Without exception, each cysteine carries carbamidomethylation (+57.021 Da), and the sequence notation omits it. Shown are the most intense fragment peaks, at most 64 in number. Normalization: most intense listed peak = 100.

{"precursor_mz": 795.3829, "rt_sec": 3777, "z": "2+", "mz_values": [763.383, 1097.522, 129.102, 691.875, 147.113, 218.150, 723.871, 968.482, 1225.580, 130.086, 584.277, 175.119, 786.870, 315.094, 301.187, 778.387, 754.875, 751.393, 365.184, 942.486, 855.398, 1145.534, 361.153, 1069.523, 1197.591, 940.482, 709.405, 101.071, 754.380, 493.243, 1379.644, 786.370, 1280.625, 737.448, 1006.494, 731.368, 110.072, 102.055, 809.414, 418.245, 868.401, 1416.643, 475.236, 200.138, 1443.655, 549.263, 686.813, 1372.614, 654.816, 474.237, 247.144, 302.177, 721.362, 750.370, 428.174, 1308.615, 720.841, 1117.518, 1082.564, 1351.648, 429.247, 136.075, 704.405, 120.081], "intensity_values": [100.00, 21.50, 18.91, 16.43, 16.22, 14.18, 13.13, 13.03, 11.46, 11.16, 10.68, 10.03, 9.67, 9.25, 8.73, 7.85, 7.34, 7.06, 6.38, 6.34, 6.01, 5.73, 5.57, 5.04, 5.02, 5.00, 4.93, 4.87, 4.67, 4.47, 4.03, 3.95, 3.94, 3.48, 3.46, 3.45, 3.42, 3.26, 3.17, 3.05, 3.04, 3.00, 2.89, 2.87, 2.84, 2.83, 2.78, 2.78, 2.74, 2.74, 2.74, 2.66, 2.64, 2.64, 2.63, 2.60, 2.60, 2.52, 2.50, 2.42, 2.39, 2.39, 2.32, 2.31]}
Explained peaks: 101.071 (Imm-Q); 102.055 (Imm-E); 129.102 (y1-H2O); 130.086 (y1-NH3); 147.113 (y1); 200.138 (y2-H2O); 218.150 (y2); 301.187 (y3-CH4SO); 315.094 (b3); 365.184 (y3); 428.174 (b4); 429.247 (y4-CH4SO); 475.236 (y4-H2O); 493.243 (y4); 549.263 (b10++); 584.277 (b5); 686.813 (b12++); 691.875 (y13-CH4SO++); 723.871 (y13++); 763.383 (precursor-CH4SO++); 786.370 (precursor-H2O++); 786.870 (precursor-NH3++); 855.398 (b8); 940.482 (a9); 942.486 (y9-CH4SO); 968.482 (b9); 1006.494 (y9); 1069.523 (a10); 1097.522 (b10); 1197.591 (a11); 1225.580 (b11); 1308.615 (b12-CH4SO); 1372.614 (b12); 1443.655 (b13)
Proposed peptides:
#1 [+27.9949]-DNGIRPSSLEQM[+15.9949]AK, probability 85%
Modifications: formylation on the N-terminus and oxidation on M12
Elemental formula: C64H108N20O25S
Calculated monoisotopic mass: 1588.7515 Da
Share of listed intensity explained: 75%
Backbone bonds with an ion: 10 of 13
Protein: Trifunctional enzyme subunit beta, mitochondrial (Hadhb, Q99JY0)
Taxon: Mus musculus
Neutral mass: 1588.751 Da

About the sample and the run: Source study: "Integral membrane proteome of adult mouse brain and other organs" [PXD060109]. The specimen is from Mus musculus. Experimental condition: genotype: wild type; material: heart; extract: integral membrane fraction (carbonate-extracted); time: adult. Digestion: trypsin.